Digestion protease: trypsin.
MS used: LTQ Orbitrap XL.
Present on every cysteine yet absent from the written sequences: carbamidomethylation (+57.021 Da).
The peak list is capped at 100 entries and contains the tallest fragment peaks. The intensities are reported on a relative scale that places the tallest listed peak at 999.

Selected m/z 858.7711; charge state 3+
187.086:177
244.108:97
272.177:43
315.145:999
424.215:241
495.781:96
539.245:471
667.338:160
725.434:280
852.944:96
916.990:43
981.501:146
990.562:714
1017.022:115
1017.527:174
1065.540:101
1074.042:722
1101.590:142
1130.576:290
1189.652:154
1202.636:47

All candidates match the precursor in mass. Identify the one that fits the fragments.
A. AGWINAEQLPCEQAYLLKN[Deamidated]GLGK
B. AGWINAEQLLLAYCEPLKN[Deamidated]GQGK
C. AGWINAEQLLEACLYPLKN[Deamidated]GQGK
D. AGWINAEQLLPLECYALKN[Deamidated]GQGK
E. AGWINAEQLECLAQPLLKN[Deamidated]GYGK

Candidate E: AGWINAEQLECLAQPLLKN[Deamidated]GYGK.

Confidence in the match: 0.98
Explained peaks: [(424.22, "y4"), (539.25, "y5"), (667.34, "y6"), (990.56, "y9"), (495.78, "y9++"), (1189.65, "y11"), (852.94, "y15++"), (916.99, "y16++"), (981.50, "y17++"), (1017.02, "y18++"), (1074.04, "y19++"), (1130.58, "y20++"), (315.15, "b3"), (1101.59, "y10-NH3"), (1065.54, "y19-NH3++"), (244.11, "internal GW"), (1017.53, "y18++ 13C")]